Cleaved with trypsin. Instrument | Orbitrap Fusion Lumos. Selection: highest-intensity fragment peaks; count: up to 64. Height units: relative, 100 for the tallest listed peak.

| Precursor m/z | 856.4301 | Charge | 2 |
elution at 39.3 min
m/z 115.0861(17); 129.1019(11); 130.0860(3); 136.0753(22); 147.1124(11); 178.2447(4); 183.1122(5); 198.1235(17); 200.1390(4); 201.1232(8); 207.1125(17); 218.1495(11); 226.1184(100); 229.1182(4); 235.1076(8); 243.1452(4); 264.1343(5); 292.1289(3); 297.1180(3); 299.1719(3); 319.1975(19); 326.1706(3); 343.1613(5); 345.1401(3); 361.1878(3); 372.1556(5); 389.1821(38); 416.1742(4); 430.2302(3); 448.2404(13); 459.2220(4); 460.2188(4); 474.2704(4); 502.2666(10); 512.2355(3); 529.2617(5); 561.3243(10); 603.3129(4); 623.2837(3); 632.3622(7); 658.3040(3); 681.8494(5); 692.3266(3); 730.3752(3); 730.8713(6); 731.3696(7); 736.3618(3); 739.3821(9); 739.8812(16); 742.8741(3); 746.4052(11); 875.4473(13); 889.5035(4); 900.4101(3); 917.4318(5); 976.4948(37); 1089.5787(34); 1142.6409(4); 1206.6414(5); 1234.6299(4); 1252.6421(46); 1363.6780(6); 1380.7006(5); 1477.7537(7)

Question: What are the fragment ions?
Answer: y1 +K at 147.11; y2 +A at 218.15; y3 +T at 319.20; y4 +E at 448.24; y5 +L at 561.32; y6 +A at 632.36; y7 +N at 746.41; y8 +E at 875.45; y9 +T at 976.49; y10 +L at 1089.58; y11 +Y at 1252.64; y12 +Q at 1380.70; y13 +P at 1477.75; y13^2 at 739.38; b2 +AY at 235.11; b4 +PQ at 460.22; b5 +Y at 623.28; b6 +L at 736.36; y1-H2O at 129.10; y1-NH3 at 130.09; y2-H2O at 200.14; y2-NH3 at 201.12; y4-H2O at 430.23; y11-H2O at 1234.63; y12-NH3 at 1363.68; y12-H2O^2 at 681.85; y13-H2O^2 at 730.38; y13-NH3^2 at 730.87; a2 at 207.11; internal PQ-CO at 198.12; internal PQ at 226.12; internal QY-CO at 264.13; internal QY at 292.13; internal NAL at 299.17; internal TEN at 345.14; internal YPQ at 389.18; internal TENA at 416.17; internal PQYL at 502.27; internal PQYLT at 603.31; Y immonium at 136.08; y13-NH3^2 isotope at 731.37; y13^2 isotope at 739.88

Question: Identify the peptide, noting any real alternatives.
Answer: AYPQYLTENALETAK (confident)

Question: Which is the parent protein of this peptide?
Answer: Nucleoside transporter/FeoB GTPase Gate domain-containing protein (PIOMA14_I_1606, A0A0S3UKT3), residues 197 to 211; the same sequence is also encoded elsewhere (other genes: 9).